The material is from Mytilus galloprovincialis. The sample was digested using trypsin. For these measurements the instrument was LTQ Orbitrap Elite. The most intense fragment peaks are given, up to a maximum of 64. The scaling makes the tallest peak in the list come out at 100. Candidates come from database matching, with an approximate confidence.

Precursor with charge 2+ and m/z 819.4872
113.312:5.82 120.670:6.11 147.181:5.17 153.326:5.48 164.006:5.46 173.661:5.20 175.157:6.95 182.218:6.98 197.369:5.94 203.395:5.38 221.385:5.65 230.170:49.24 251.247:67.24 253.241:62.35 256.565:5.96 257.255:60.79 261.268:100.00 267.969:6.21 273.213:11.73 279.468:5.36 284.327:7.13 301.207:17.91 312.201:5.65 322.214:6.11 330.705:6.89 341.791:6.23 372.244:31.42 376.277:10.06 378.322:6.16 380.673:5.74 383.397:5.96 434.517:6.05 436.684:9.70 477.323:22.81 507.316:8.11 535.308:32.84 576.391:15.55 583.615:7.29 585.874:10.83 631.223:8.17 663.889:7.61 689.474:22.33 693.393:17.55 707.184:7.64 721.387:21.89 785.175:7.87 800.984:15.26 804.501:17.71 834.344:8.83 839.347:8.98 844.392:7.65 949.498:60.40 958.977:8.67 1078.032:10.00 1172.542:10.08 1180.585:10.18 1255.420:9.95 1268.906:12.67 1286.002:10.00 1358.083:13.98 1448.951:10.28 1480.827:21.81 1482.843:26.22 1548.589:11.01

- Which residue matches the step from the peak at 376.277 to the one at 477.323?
  The separation is 101.046, consistent with threonine (T) at residue mass 101.048.

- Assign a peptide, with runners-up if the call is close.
  (+229.16)-AAYWIDLVTK(+229.16)
Match confidence: secure
Other candidates: none in contention

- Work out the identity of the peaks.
  y1 376.277 | y2 477.323 | y3 576.391 | y4 689.474 | y5 804.501 | b1 301.207 | b2 372.244 | b3 535.308 | b4 721.387 | b6 949.498 | a1 273.213 | a3 507.316 | a4 693.393 | intact tag 230.170

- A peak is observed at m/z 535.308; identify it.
  The identity of the m/z 535.308 peak is b3: the first 3 residues (AAY), charge 1+.

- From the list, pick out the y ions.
  y1, y2, y3, y4 and y5.